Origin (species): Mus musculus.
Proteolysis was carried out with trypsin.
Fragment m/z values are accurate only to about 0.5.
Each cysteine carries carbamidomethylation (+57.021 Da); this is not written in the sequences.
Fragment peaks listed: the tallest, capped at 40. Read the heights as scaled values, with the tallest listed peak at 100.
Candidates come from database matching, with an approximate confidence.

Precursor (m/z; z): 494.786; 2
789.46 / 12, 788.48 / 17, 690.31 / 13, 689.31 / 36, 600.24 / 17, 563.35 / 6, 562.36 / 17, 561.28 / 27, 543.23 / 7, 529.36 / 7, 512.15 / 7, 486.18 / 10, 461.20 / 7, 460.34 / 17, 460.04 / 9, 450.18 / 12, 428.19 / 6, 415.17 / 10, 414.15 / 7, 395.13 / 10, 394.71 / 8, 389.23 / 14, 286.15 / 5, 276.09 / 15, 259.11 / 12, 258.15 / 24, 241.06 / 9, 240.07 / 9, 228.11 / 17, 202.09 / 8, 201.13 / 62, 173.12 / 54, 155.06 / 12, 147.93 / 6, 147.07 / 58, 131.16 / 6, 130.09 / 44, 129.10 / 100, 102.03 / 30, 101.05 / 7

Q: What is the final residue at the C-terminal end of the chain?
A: Lysine (K)

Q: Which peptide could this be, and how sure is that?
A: AEVKTAIEK - 99%

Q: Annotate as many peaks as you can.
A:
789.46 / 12 unknown, 788.48 / 17 y7, 690.31 / 13 y6 isotope, 689.31 / 36 y6, 600.24 / 17 b6, 563.35 / 6 unknown, 562.36 / 17 unknown, 561.28 / 27 y5, 543.23 / 7 y5-H2O, 529.36 / 7 b5, 512.15 / 7 b5-NH3, 486.18 / 10 unknown, 461.20 / 7 unknown, 460.34 / 17 y4, 460.04 / 9 unknown, 450.18 / 12 y8-H2O++, 428.19 / 6 b4, 415.17 / 10 unknown, 414.15 / 7 unknown, 395.13 / 10 unknown, 394.71 / 8 y7++, 389.23 / 14 y3, 286.15 / 5 unknown, 276.09 / 15 y2, 259.11 / 12 unknown, 258.15 / 24 y2-H2O, 241.06 / 9 unknown, 240.07 / 9 unknown, 228.11 / 17 unknown, 202.09 / 8 unknown, 201.13 / 62 b2, 173.12 / 54 a2, 155.06 / 12 unknown, 147.93 / 6 unknown, 147.07 / 58 y1, 131.16 / 6 unknown, 130.09 / 44 unknown, 129.10 / 100 y1-H2O, 102.03 / 30 unknown, 101.05 / 7 unknown

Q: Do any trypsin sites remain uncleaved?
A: n = 1; after K4.

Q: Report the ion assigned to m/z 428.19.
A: m/z 428.19: b4, the first 4 residues (AEVK), charge 1+.

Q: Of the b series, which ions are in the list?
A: b2, b4, b5 and b6.